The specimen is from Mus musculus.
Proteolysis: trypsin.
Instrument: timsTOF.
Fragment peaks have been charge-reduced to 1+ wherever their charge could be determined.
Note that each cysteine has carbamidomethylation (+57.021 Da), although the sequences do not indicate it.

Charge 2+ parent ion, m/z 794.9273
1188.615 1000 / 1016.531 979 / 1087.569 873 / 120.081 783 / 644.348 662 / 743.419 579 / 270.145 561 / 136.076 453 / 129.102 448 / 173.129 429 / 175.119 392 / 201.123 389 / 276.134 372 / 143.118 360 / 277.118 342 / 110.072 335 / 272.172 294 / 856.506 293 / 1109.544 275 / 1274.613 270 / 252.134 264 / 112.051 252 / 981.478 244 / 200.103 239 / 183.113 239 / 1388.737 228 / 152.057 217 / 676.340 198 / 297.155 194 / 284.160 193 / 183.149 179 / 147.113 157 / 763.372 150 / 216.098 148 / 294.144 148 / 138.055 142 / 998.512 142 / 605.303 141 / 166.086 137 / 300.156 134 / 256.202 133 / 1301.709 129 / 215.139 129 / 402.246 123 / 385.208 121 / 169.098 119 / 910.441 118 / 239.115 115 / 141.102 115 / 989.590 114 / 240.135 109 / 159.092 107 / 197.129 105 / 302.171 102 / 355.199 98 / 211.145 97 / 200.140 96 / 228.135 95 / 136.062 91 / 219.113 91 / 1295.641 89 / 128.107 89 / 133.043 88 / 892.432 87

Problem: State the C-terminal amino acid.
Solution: Arginine, R.

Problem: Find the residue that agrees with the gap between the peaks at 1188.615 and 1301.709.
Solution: The gap is 113.094, which matches leucine or isoleucine (L/I), residue mass 113.084.

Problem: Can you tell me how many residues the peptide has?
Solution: The peptide is 14 residues long.

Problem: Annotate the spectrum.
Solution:
- imm. C(cam), 133.043
- a(2)+, 173.129
- y(1)+, 175.119
- b(2)-H2O+, 183.113
- int. LT-H2O, 197.129
- int. NL-CO, 200.140
- b(2)+, 201.123
- int. LT, 215.139
- int. NL, 228.135
- b(3)-H2O+, 270.145
- int. TSL-H2O, 284.160
- int. TSL, 302.171
- y(3)+, 402.246
- y(5)+, 644.348
- y(6)+, 743.419
- y(7)+, 856.506
- y(8)+, 1016.531
- y(9)+, 1087.569
- y(10)+, 1188.615
- y(11)+, 1301.709
- y(12)+, 1388.737

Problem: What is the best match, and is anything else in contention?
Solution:
1. VTSLTACLVNQNLR [confident, 99%]

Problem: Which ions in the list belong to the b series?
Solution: b2.

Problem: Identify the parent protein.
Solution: Thy-1 membrane glycoprotein (Thy1, P01831), residues 22 to 35.

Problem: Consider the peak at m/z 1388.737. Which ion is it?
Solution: Ion: y(12)+. m/z: 1388.737. Corresponds to the last 12 residues (SLTACLVNQNLR), charge 1+.